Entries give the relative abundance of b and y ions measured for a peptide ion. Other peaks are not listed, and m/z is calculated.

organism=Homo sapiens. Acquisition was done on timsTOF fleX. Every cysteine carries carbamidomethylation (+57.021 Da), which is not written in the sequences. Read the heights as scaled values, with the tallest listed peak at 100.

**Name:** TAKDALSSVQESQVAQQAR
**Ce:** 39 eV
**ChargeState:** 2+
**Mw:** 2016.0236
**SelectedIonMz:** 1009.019
Product m/z	Height	label
600.335	73	b_6
687.367	100	b_7
887.469	52	y_8
1144.571	42	y_10
1243.639	26	y_11
$$$$

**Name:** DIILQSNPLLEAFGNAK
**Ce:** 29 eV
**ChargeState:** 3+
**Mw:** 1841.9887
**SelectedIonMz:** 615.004
Product m/z	Height	label
229.118	42	b_2
332.193	54	y_3
342.202	8	b_3
389.214	35	y_4
425.227	17	y_8 2+
455.286	46	b_4
530.295	54	y_10 2+
536.283	78	y_5
583.345	45	b_5
587.317	44	y_11 2+
607.320	100	y_6
670.377	29	b_6
694.862	57	y_13 2+
736.362	48	y_7
751.404	53	y_14 2+
784.420	58	b_7
807.946	44	y_15 2+
849.446	68	y_8
881.473	48	b_8
962.531	13	y_9
994.557	43	b_9
1059.583	42	y_10
1107.641	14	b_10
1173.626	40	y_11
1260.658	6	y_12
$$$$

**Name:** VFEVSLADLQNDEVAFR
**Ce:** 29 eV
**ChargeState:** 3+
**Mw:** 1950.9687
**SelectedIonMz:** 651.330
Product m/z	Height	label
247.144	80	b_2
322.187	29	y_2
376.187	15	b_3
393.224	28	y_3
475.255	26	b_4
489.736	38	y_8 2+
492.293	100	y_4
546.278	35	y_9 2+
562.287	26	b_5
603.791	37	y_10 2+
621.336	37	y_5
639.310	34	y_11 2+
675.371	40	b_6
695.852	33	y_12 2+
736.362	78	y_6
739.368	27	y_13 2+
746.408	13	b_7
788.902	31	y_14 2+
850.405	85	y_7
853.423	48	y_15 2+
861.435	74	b_8
926.957	12	y_16 2+
974.519	20	b_9
978.464	45	y_8
1091.548	14	y_9
1206.575	4	y_10
1277.612	26	y_11
1559.759	20	b_14
$$$$

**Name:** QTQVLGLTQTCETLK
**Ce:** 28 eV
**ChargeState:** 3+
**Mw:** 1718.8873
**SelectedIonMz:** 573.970
Product m/z	Height	label
440.216	43	y_7 2+
457.241	100	b_4
547.282	30	y_9 2+
570.325	58	b_5
627.346	49	b_6
650.318	35	y_5
740.430	40	b_7
751.365	62	y_6
879.424	26	y_7
980.472	61	y_8
$$$$

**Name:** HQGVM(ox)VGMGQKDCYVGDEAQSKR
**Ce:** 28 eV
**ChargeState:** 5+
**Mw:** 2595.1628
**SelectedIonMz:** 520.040
Product m/z	Height	label
295.174	97	y_5 2+
303.214	58	y_2
323.146	11	b_3
390.246	100	y_3
422.215	84	b_4
495.254	78	y_9 2+
518.305	38	y_4
521.234	75	b_10 2+
569.250	56	b_5
589.342	41	y_5
668.318	45	b_6
714.315	59	y_12 2+
718.384	40	y_6
833.411	30	y_7
856.380	75	b_8
890.433	34	y_8
913.402	45	b_9
964.933	38	y_17 2+
$$$$